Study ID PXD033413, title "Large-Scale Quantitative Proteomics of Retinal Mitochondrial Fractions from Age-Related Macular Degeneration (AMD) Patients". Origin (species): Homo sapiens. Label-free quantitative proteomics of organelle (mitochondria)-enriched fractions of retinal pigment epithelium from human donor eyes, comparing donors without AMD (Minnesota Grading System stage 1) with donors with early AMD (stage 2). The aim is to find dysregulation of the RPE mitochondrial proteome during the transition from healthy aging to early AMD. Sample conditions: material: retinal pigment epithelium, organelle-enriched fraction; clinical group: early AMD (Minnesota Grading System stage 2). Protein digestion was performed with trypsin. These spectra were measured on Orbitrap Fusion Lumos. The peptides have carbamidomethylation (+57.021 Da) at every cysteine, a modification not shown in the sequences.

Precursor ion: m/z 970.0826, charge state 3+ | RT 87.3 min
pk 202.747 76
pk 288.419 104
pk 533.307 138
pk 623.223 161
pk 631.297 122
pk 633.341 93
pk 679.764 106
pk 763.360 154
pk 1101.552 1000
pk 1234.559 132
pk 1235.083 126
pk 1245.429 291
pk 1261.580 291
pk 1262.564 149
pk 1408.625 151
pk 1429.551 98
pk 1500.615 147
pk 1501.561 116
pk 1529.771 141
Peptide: AMDNHSDSEEELAAFCPQLDDSTVAR 90%
PTMs: only the fixed ones | Calculated monoisotopic mass: 2907.2287 Da | Mass error: -0.9 ppm | Share of listed intensity explained: 74% | Bond coverage: 8 of 25 | From protein: Reticulophagy regulator 3 (RETREG3, Q86VR2) | Organism: Homo sapiens | Observed mass: 2907.226 Da
Peak labels:
y10: 1101.552
y11: 1261.580
b11: 1245.429
b11^2: 623.223
y7: 763.360
y12: 1408.625
b14: 1500.615
y5: 533.307
y11^2: 631.297
b12^2: 679.764
b13: 1429.551